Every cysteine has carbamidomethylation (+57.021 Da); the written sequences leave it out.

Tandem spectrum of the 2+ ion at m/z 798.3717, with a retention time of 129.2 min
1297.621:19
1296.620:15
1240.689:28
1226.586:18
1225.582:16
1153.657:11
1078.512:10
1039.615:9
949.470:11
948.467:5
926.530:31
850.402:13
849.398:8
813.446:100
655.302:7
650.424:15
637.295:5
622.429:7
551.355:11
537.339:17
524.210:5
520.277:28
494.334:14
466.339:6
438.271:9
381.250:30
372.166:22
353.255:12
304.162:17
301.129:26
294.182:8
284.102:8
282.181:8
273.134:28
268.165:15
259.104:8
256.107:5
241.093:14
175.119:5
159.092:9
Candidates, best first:
- NWAFEVAEEPEFK (near certain)
Modifications: none
Bonds covered: 6 of 12
Protein match: Isocitrate dehydrogenase [NADP] (icd, O67480)
Organism: Aquifex aeolicus
Measured neutral mass: 1594.729 Da
Specificity: one end was not made by the enzyme
Residues whose order the peaks leave open: N1-W2, F4-E5, A7-E9, P10-E11, F12-K13
Assignments: 294.182 (y2); 520.277 (y4); 849.398 (y7); 948.467 (y8); 301.129 (b2); 372.166 (b3); 284.102 (b2-17); 273.134 (a2); 159.092 (imm. W)

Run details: The biological source of the sample is Aquifex aeolicus. Sample conditions: strain: VF5; material: cells; medium: SME mineral medium with thiosulfate under H2/CO2; time: late exponential phase; extract: total protein extract (5% SDS), S-Trap digestion. Cleaved with trypsin. The fragmentation method was HCD, and the measurements were made on Q Exactive.